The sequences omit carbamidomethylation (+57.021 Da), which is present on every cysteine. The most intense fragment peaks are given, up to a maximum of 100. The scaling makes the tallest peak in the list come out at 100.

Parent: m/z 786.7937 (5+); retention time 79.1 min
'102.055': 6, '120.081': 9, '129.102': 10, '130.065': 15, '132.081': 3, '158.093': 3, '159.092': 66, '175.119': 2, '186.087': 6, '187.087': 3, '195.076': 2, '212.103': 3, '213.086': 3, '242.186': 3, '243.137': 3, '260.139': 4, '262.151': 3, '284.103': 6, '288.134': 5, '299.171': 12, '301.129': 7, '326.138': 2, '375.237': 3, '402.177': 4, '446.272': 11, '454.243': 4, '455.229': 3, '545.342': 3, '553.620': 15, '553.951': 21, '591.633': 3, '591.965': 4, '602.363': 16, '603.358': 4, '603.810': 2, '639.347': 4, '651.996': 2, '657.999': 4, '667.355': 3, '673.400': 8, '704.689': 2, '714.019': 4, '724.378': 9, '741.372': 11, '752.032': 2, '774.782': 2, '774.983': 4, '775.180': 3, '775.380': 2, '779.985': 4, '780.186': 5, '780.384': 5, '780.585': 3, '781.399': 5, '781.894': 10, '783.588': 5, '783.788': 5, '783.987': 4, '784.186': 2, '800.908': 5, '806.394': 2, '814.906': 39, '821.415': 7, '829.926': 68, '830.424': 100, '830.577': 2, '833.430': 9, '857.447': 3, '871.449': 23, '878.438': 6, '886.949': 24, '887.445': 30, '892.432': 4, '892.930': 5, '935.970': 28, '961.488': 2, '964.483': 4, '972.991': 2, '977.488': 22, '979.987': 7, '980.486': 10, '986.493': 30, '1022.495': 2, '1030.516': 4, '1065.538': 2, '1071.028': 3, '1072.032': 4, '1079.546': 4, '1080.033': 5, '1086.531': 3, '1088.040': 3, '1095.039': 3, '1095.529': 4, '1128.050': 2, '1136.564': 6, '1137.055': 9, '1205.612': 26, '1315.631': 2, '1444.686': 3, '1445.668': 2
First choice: NALKPDNRIESEGGFIETWNPNNKPFQCAGVALSR - 99%
Elemental formula: C171H265N51O54S | Calculated monoisotopic mass: 3928.9279 Da | Error: +1.1 ppm | Backbone bonds with an ion: 23 of 34 | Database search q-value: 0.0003 | Peptide ends: one end was not made by the enzyme | Residues whose order the peaks leave open: N1-A2, K4-D6, N7-G14, P25-F26
Interpreted peaks:
* 102.055 = E immonium
* 120.081 = F immonium
* 158.093 = a2
* 159.092 = W immonium
* 175.119 = y1
* 186.087 = b2
* 212.103 = internal NP
* 213.086 = internal PD
* 242.186 = internal LK
* 243.137 = internal IE
* 260.139 = internal TW-CO
* 262.151 = y2
* 288.134 = internal TW
* 299.171 = b3
* 301.129 = internal WN
* 375.237 = y3
* 402.177 = internal TWN
* 446.272 = y4
* 454.243 = internal PNNK
* 455.229 = internal KPDN
* 545.342 = y5
* 553.620 = y15^3
* 553.951 = y15^3 M+1
* 591.633 = y16^3
* 591.965 = y16^3 M+1
* 602.363 = y6
* 639.347 = b6
* 657.999 = b18^3
* 667.355 = y12^2
* 673.400 = y7
* 724.378 = y13^2
* 741.372 = b14^2
* 781.399 = y14^2
* 806.394 = b15-NH3^2
* 814.906 = b15^2
* 821.415 = y15-NH3^2
* 829.926 = y15^2
* 830.424 = y15^2 M+1
* 833.430 = y8
* 871.449 = b16^2
* 878.438 = y16-NH3^2
* 886.949 = y16^2
* 887.445 = y16^2 M+1
* 935.970 = b17^2
* 961.488 = y9
* 977.488 = b18-H2O^2
* 979.987 = y17^2
* 980.486 = y17^2 M+1
* 986.493 = b18^2
* 1030.516 = y18^2
* 1071.028 = b19-NH3^2
* 1095.039 = y19^2
* 1128.050 = b20-NH3^2
* 1136.564 = b20^2
* 1205.612 = y11

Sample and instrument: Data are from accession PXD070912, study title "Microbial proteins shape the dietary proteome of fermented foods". Recorded for this sample: material: tempeh; extract: SDS lysate, S-Trap tryptic peptides. Proteins were cut into peptides with trypsin. Mass spectrometer Orbitrap Exploris 480, fragmentation HCD.